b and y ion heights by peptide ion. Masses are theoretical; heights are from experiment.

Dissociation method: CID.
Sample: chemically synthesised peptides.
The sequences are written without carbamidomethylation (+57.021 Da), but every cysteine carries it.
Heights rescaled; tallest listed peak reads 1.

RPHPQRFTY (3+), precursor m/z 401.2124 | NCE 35
- 182.08 / 0.17 [y1]
- 196.11 / 0.06 [b3++]
- 254.16 / 0.51 [b2]
- 283.13 / 0.05 [y2]
- 293.65 / 0.06 [y4++]
- 357.68 / 0.03 [y5++]
- 386.72 / 0.10 [b6++]
- 391.22 / 1.00 [b3]
- 406.21 / 0.21 [y6++]
- 460.25 / 0.03 [b7++]
- 474.74 / 0.75 [y7++]
- 488.27 / 0.03 [b4]
- 510.78 / 0.13 [b8++]
- 523.26 / 0.02 [y8++]
- 586.30 / 0.14 [y4]
- 714.36 / 0.15 [y5]
- 811.41 / 0.16 [y6]

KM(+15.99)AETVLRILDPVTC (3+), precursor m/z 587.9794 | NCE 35
- 179.05 / 0.06 [y1]
- 280.10 / 0.27 [y2]
- 473.26 / 0.02 [b8++]
- 476.22 / 0.11 [y4]
- 529.80 / 0.06 [b9++]
- 543.80 / 0.03 [y9++]
- 577.27 / 0.03 [b5]
- 643.86 / 0.27 [y11++]
- 704.33 / 0.02 [y6]
- 741.92 / 1.00 [b13++]
- 792.44 / 0.46 [b14++]
- 817.41 / 0.01 [y7]

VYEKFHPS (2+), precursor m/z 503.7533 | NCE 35
- 203.10 / 0.68 [y2]
- 263.14 / 0.27 [b2]
- 340.16 / 0.05 [y3]
- 372.69 / 0.05 [y6++]
- 392.18 / 0.06 [b3]
- 402.71 / 0.04 [b6++]
- 451.23 / 0.08 [b7++]
- 454.22 / 0.61 [y7++]
- 487.23 / 0.18 [y4]
- 520.28 / 0.04 [b4]
- 615.32 / 0.27 [y5]
- 667.34 / 0.05 [b5]
- 744.37 / 0.78 [y6]
- 804.40 / 1.00 [b6]
- 907.43 / 0.10 [y7]

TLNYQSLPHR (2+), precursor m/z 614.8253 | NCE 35
- 175.12 / 0.05 [y1]
- 215.14 / 0.05 [b2]
- 305.18 / 0.01 [y5++]
- 312.18 / 0.09 [y2]
- 329.18 / 0.07 [b3]
- 369.21 / 0.03 [y6++]
- 409.23 / 1.00 [y3]
- 450.74 / 0.05 [y7++]
- 492.25 / 0.09 [b4]
- 507.76 / 0.57 [y8++]
- 522.31 / 0.17 [y4]
- 564.30 / 0.06 [y9++]
- 609.35 / 0.28 [y5]
- 620.30 / 0.01 [b5]
- 707.34 / 0.05 [b6]
- 737.41 / 0.29 [y6]
- 820.42 / 0.08 [b7]
- 900.47 / 0.19 [y7]
- 917.47 / 0.02 [b8]
- 1014.51 / 0.24 [y8]
- 1054.53 / 0.10 [b9]

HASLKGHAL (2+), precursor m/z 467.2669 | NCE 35
- 203.14 / 0.04 [y2]
- 209.10 / 0.54 [b2]
- 296.14 / 0.05 [b3]
- 340.20 / 0.04 [y3]
- 363.22 / 0.01 [y7++]
- 366.20 / 0.35 [b7++]
- 397.22 / 0.09 [y4]
- 398.74 / 0.21 [y8++]
- 401.72 / 1.00 [b8++]
- 409.22 / 0.04 [b4]
- 525.31 / 0.06 [y5]
- 537.31 / 0.06 [b5]
- 594.34 / 0.16 [b6]
- 638.40 / 0.09 [y6]
- 725.43 / 0.73 [y7]
- 731.39 / 0.08 [b7]
- 796.47 / 0.24 [y8]

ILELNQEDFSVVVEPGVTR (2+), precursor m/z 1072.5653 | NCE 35
- 356.22 / 0.02 [b3]
- 469.30 / 0.02 [b4]
- 529.31 / 1.00 [y5]
- 583.34 / 0.01 [b5]
- 658.35 / 0.85 [y6]
- 711.40 / 0.04 [b6]
- 757.42 / 0.44 [y7]
- 838.42 / 0.02 [y15++]
- 840.45 / 0.04 [b7]
- 856.49 / 0.74 [y8]
- 955.47 / 0.18 [b8]
- 959.48 / 0.02 [y17++]
- 1042.59 / 0.20 [y10]
- 1102.54 / 0.08 [b9]
- 1189.66 / 0.12 [y11]
- 1288.64 / 0.18 [b11]
- 1304.68 / 0.09 [y12]
- 1387.71 / 0.17 [b12]
- 1433.73 / 0.07 [y13]
- 1486.78 / 0.25 [b13]
- 1561.79 / 0.05 [y14]
- 1615.82 / 0.25 [b14]
- 1675.83 / 0.04 [y15]
- 1868.96 / 0.01 [b17]

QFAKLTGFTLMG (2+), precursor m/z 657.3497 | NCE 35
- 207.08 / 0.19 [y2]
- 276.13 / 0.07 [b2]
- 320.16 / 0.07 [y3]
- 347.17 / 0.07 [b3]
- 421.21 / 0.15 [y4]
- 484.27 / 0.07 [y9++]
- 497.77 / 0.07 [b9++]
- 519.79 / 0.07 [y10++]
- 554.31 / 0.74 [b10++]
- 568.28 / 0.15 [y5]
- 588.35 / 0.07 [b5]
- 593.32 / 0.07 [y11++]
- 619.83 / 1.00 [b11++]
- 625.30 / 0.37 [y6]
- 689.40 / 0.07 [b6]
- 726.35 / 0.19 [y7]
- 839.43 / 0.07 [y8]
- 893.49 / 0.26 [b8]
- 967.53 / 0.07 [y9]
- 994.54 / 0.07 [b9]
- 1107.62 / 0.30 [b10]

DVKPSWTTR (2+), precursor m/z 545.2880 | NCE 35
- 325.67 / 0.01 [y5++]
- 374.19 / 0.04 [y6++]
- 377.21 / 0.01 [y3]
- 438.24 / 0.36 [y7++]
- 487.77 / 0.41 [y8++]
- 527.28 / 0.03 [b5]
- 563.29 / 0.01 [y4]
- 650.33 / 0.03 [y5]
- 747.38 / 1.00 [y6]
- 875.47 / 0.03 [y7]